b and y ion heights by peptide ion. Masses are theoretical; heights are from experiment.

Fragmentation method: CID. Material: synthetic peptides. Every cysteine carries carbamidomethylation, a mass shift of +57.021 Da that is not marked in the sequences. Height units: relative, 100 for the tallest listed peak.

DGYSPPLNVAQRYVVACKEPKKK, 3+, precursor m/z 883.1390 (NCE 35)
275.208 1 y2
336.119 3 b3
423.151 5 b4
459.266 1 y7(2+)
494.784 2 y8(2+)
500.355 7 y4
520.204 2 b5
593.852 3 y10(2+)
629.398 3 y5
675.384 2 y11(2+)
730.341 2 b7
731.360 3 b13(2+)
753.435 1 y12(2+)
757.493 2 y6
780.894 5 b14(2+)
817.464 5 y13(2+)
830.428 7 b15(2+)
852.983 12 y14(2+)
865.947 9 b16(2+)
902.517 3 y15(2+)
917.524 5 y7
943.452 3 b9
945.962 3 b17(2+)
959.538 8 y16(2+)
988.561 6 y8
1010.009 4 b18(2+)
1014.489 2 b10
1016.080 2 y17(2+)
1064.607 26 y18(2+)
1074.531 16 b19(2+)
1087.629 7 y9
1113.133 100 y19(2+)
1123.057 2 b20(2+)
1142.548 2 b11
1156.649 46 y20(2+)
1186.698 1 y10
1187.105 15 b21(2+)
1238.181 2 y21(2+)
1251.152 6 b22(2+)
1659.849 2 b15

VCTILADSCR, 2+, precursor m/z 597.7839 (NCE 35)
175.119 1 y1
260.106 28 b2
335.150 7 y2
361.154 17 b3
422.182 23 y3
468.234 4 y8(2+)
474.238 20 b4
537.209 58 y4
548.250 14 y9(2+)
587.322 28 b5
608.246 88 y5
658.359 26 b6
721.330 100 y6
773.386 12 b7
834.414 29 y7
860.418 4 b8
935.461 94 y8
1020.449 3 b9

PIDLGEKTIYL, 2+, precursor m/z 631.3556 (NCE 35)
211.144 12 b2
295.165 62 y2
326.171 50 b3
408.249 1 y3
412.232 2 y7(2+)
427.735 3 b8(2+)
439.255 29 b4
484.277 5 b9(2+)
496.277 9 b5
509.297 11 y4
526.287 1 y9(2+)
565.808 44 b10(2+)
582.829 2 y10(2+)
625.319 5 b6
637.392 6 y5
753.414 11 b7
766.435 12 y6
823.456 50 y7
854.462 10 b8
936.540 19 y8
967.546 100 b9
1051.567 55 y9
1130.609 19 b10
1164.651 3 y10

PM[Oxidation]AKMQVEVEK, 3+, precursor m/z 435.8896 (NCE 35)
147.113 36 y1
222.617 9 b4(2+)
245.095 23 b2
276.155 9 y2
302.171 5 y5(2+)
316.133 9 b3
352.167 9 b6(2+)
366.200 14 y6(2+)
375.224 27 y3
401.701 59 b7(2+)
444.228 27 b4
466.222 32 b8(2+)
495.768 9 y8(2+)
504.266 32 y4
515.757 55 b9(2+)
531.287 100 y9(2+)
575.268 9 b5
580.278 41 b10(2+)
603.335 32 y5
604.804 95 y10(2+)
703.327 9 b6
731.393 9 y6
802.395 5 b7
862.434 9 y7
931.438 5 b8

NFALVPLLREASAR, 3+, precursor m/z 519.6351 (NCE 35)
175.119 2 y1
262.119 28 b2
333.188 36 y3
345.188 1 y6(2+)
401.730 1 y7(2+)
446.240 17 b4
506.799 57 y9(2+)
545.308 7 b5
556.333 51 y10(2+)
612.859 82 b11(2+)
648.393 100 y12(2+)
656.375 1 b12(2+)
721.928 1 y13(2+)

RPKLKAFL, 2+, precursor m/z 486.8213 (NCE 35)
254.161 8 b2
279.170 18 y2
312.221 10 b5(2+)
347.740 9 b6(2+)
350.207 2 y3
382.256 3 b3
408.771 2 y7(2+)
421.274 100 b7(2+)
478.302 53 y4
495.340 5 b4
591.386 2 y5
623.435 28 b5
694.472 30 b6
719.481 4 y6
816.534 6 y7
841.541 4 b7

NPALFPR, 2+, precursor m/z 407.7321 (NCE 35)
175.119 2 y1
212.103 32 b2
266.666 2 y4(2+)
272.172 18 y2
283.140 31 b3
302.184 3 y5(2+)
350.711 74 y6(2+)
396.224 37 b4
419.240 100 y3
532.324 58 y4
543.293 6 b5
603.361 38 y5

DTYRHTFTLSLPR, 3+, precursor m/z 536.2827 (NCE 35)
175.119 3 y1
217.082 4 b2
272.172 10 y2
293.190 2 y5(2+)
337.156 8 b5(2+)
343.713 4 y6(2+)
380.145 2 b3
385.256 17 y3
387.680 46 b6(2+)
417.248 3 y7(2+)
461.214 56 b7(2+)
467.771 5 y8(2+)
472.288 88 y4
511.738 65 b8(2+)
568.280 26 b9(2+)
585.372 52 y5
611.796 18 b10(2+)
614.352 11 y10(2+)
668.338 7 b11(2+)
673.305 30 b5
686.420 100 y6
695.883 29 y11(2+)
716.865 3 b12(2+)
746.407 2 y12(2+)
774.353 9 b6
833.488 22 y7
921.421 7 b7
934.536 2 y8

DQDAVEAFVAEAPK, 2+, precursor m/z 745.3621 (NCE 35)
244.166 15 y2
315.203 20 y3
359.120 11 b3
430.157 19 b4
444.245 23 y4
515.282 29 y5
529.225 30 b5
614.351 24 y6
623.819 2 y12(2+)
658.268 15 b6
687.849 2 y13(2+)
729.305 17 b7
761.419 33 y7
832.456 37 y8
876.373 15 b8
961.499 100 y9
975.442 24 b9
1046.479 25 b10
1060.567 40 y10
1131.604 11 y11
1175.521 32 b11
1246.631 38 y12
1343.611 1 b13

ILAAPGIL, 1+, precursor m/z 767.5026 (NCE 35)
245.186 2 y2
369.250 2 b4
399.260 100 y4
466.302 2 b5
470.297 19 y5
523.324 11 b6
541.334 5 y6
636.408 85 b7

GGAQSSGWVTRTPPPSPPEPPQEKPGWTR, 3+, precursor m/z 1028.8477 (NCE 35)
549.788 8 y9(2+)
598.315 64 y10(2+)
616.320 23 y5
643.318 3 b13(2+)
662.836 1 y11(2+)
691.844 5 b14(2+)
711.362 4 y12(2+)
731.311 2 b8
740.371 2 b15(2+)
744.415 11 y6
759.889 100 y13(2+)
783.887 8 b16(2+)
803.405 2 y14(2+)
830.379 2 b9
832.413 2 b17(2+)
851.931 1 y15(2+)
873.458 5 y7
880.939 2 b18(2+)
900.457 15 y16(2+)
931.427 2 b10
945.461 7 b19(2+)
948.984 62 y17(2+)
993.987 2 b20(2+)
999.508 9 y18(2+)
1001.516 4 y8
1077.558 4 y19(2+)
1087.528 7 b11
1098.569 8 y9
1106.543 2 b22(2+)
1128.082 19 y20(2+)
1177.616 11 y21(2+)
1188.576 38 b12
1195.622 29 y10
1235.111 4 b24(2+)
1283.638 2 b25(2+)
1299.167 15 y23(2+)
1324.664 2 y11
1342.683 8 y24(2+)
1382.681 2 b14
1386.199 12 y25(2+)
1421.717 9 y12
1455.712 2 b28(2+)
1518.770 9 y13
1566.766 25 b16
1605.802 2 y14
1702.855 3 y15
1799.907 2 y16
1889.914 9 b19

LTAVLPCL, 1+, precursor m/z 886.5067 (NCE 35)
292.133 4 y2
385.245 5 b4
389.185 100 y3
498.329 13 b5
502.269 11 y4
595.381 1 b6
601.338 2 y5
672.375 3 y6
755.412 11 b7
773.423 2 y7

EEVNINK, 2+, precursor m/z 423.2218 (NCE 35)
147.113 10 y1
244.645 15 y4(2+)
259.092 5 b2
261.156 72 y2
294.179 18 y5(2+)
358.161 3 b3
374.240 45 y3
472.204 4 b4
488.283 100 y4
587.351 32 y5